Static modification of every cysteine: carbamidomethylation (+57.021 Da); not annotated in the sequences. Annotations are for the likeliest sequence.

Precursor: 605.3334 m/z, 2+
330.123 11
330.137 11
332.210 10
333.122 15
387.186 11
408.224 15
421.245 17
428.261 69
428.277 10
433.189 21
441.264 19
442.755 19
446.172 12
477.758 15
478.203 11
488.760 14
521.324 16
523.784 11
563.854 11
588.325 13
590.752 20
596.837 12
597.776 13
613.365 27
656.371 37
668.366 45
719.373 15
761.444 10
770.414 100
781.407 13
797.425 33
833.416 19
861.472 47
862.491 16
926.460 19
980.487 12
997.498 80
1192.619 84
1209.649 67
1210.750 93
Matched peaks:
ion	m/z
y3	408.224
y6	797.425
y7	926.460
y8	997.498
precursor	1209.649
Top hit: IVAEEFLKNF - very high, 99%
Mods: none; Elemental formula: C58H88N12O16; Intensity explained: 20%; Backbone bonds with an ion: 4 of 9; Protein match: Actin-related protein 2/3 complex subunit 4 (ARPC4, Q148J6); Species: Bos taurus; Order not fixed by the main ion series: I1-V2, E5-L7, K8-F10

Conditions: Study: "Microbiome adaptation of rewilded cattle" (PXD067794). The origin of the sample is Bos taurus. Experimental condition: material: feces; setting: rewilded free-ranging herd, forest and coastal foraging; extract: microbial cell protein, in-gel tryptic digest. Peptides were generated by digestion with trypsin. Spectra from timsTOF Pro.